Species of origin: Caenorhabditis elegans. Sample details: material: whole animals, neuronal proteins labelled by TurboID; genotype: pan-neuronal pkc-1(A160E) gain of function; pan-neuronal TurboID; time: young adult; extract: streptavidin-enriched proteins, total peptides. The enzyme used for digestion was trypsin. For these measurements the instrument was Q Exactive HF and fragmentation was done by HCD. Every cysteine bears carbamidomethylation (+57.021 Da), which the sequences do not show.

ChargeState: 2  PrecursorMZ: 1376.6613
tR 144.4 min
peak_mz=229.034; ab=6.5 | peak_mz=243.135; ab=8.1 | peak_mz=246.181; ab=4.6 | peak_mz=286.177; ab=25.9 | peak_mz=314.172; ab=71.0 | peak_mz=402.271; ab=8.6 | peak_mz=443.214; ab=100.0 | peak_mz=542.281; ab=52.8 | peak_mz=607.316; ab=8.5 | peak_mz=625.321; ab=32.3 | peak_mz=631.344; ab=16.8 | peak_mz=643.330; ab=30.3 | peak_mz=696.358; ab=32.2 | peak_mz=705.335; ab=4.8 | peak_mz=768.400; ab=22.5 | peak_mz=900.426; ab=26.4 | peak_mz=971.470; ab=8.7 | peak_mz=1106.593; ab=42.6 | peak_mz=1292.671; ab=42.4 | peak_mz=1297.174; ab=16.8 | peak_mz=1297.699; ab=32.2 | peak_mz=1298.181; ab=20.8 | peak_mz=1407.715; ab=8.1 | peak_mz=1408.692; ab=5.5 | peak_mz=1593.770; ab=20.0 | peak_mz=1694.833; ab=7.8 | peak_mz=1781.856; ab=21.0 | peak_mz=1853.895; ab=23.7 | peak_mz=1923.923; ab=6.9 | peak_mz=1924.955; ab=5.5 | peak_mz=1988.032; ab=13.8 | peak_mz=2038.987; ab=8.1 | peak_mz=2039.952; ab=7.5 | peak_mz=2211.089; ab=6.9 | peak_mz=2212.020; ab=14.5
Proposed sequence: [Acetyl]-SAIEVTADAASTWDWPLQHNDGVVK 99%
Modified residues: acetylation on the N-terminus
Elemental formula: C122H182N32O41
Monoisotopic mass: 2751.3140 Da
Mass error: -2.2 ppm
Intensity explained: 79%
Cleavages seen: 17 of 24
From protein: Heat shock protein Hsp-12.2 (hsp-12.2, P34328)
Position in protein: 2-26
Species: Caenorhabditis elegans
Order not fixed by the main ion series: S1-I3, P16-Q18, N20-D21, G22-V23, V24-K25
Fragment matches: 243.135 internal IE | 246.181 y2 | 286.177 a3 | 314.172 b3 | 402.271 y4 | 443.214 b4 | 542.281 b5 | 625.321 b6-H2O | 631.344 y6 | 643.330 b6 | 696.358 b7-H2O | 705.335 internal PLQHND | 768.400 y7 | 900.426 b9 | 971.470 b10 | 1106.593 y10 | 1292.671 y11 | 1407.715 y12 | 1593.770 y13 | 1694.833 y14 | 1781.856 y15 | 1923.923 y17 | 2038.987 y18